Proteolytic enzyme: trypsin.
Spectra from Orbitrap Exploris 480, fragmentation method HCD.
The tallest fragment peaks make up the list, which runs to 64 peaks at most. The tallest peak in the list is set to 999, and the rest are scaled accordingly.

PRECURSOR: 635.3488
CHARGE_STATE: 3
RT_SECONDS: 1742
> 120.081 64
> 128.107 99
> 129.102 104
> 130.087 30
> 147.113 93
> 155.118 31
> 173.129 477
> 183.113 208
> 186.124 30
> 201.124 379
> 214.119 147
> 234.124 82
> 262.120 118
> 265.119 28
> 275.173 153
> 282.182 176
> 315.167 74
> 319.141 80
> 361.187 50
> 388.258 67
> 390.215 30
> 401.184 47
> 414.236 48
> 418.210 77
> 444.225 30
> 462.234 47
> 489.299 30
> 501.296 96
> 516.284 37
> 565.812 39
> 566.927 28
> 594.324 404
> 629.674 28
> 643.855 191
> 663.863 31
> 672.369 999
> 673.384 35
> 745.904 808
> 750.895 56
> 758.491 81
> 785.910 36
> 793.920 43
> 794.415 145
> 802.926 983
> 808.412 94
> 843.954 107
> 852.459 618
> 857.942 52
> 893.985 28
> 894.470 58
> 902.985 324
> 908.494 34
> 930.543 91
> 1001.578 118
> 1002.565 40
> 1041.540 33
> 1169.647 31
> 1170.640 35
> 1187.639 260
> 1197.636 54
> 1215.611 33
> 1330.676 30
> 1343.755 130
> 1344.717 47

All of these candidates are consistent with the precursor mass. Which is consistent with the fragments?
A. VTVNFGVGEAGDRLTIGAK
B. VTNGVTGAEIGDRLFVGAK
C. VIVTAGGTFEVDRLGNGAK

A - VTVNFGVGEAGDRLTIGAK. Matching the b and y ions to the spectrum gives 20 for A, 7 for B and 4 for C.

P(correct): 99%
Matched peaks: 120.081 -> immonium F, 129.102 -> y1-H2O, 130.087 -> y1-NH3, 147.113 -> y1, 173.129 -> a2, 183.113 -> b2-H2O, 186.124 -> internal VN-CO, 201.124 -> b2, 214.119 -> internal VN, 234.124 -> internal NF-CO, 262.120 -> internal NF, 275.173 -> y3, 282.182 -> b3-H2O, 315.167 -> internal TVN, 319.141 -> internal NFG, 361.187 -> internal VNF, 388.258 -> y4, 414.236 -> b4, 418.210 -> internal VNFG, 462.234 -> internal TVNF, 489.299 -> y5, 501.296 -> y10++, 565.812 -> y11++, 594.324 -> y12++, 629.674 -> prec-NH3+++, 643.855 -> y13++, 663.863 -> y14-NH3++, 672.369 -> y14++, 745.904 -> y15++, 758.491 -> y7, 793.920 -> y16-H2O++, 794.415 -> y16-NH3++, 802.926 -> y16++, 843.954 -> b17++, 852.459 -> y17++, 893.985 -> y18-H2O++, 894.470 -> y18-NH3++, 902.985 -> y18++, 930.543 -> y9, 1001.578 -> y10, 1187.639 -> y12